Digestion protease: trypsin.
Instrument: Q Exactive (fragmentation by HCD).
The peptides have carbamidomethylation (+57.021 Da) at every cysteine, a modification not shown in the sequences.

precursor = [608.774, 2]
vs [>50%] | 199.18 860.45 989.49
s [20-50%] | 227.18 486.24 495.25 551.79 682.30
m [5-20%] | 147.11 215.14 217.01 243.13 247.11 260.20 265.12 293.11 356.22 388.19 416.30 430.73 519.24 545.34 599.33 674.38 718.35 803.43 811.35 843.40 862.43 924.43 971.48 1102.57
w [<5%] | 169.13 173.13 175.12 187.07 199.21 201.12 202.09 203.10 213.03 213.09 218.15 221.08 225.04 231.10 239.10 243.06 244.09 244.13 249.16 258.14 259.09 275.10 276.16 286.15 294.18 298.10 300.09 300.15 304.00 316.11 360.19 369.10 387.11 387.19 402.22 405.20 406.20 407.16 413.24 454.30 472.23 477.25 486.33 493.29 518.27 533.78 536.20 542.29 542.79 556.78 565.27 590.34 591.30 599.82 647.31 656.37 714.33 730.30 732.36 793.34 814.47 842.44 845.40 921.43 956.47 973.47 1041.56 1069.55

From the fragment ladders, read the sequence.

For precursor m/z 608.774 and charge 2+: neutral mass 1215.533 Da.

Start at 19.018 (water plus a proton) and follow the y series from the C-terminus:
y1 147.11: +128.09 = K
y2 276.16: +129.05 = E
y3 405.20: +129.04 = E
y4 519.24: +114.04 = N
y5 682.30: +163.06 = Y
y6 811.35: +129.05 = E
y7 924.43: +113.08 = L/I
Beyond the last y ion, up to the whole peptide (MH+): 292.11 = a gap that could be E + Y

These steps get as far as <gap 292.11>LEYNEEK, leaving the gaps open. Mass does not tell L from I, so L stands for either.

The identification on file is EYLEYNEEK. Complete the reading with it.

292.11 = EY (calculated 292.106)
Calculated mass 1215.530 Da; observed 1215.533 Da.

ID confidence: high
Assignments: 682.30 -> y5, 811.35 -> y6, 265.12 -> a2, 147.11 -> y1, 924.43 -> y7, 293.11 -> b2, 519.24 -> y4, 388.19 -> b3-H2O, 793.34 -> y6-H2O, 275.10 -> b2-H2O, 276.16 -> y2, 258.14 -> y2-H2O, 387.19 -> y3-H2O, 405.20 -> y3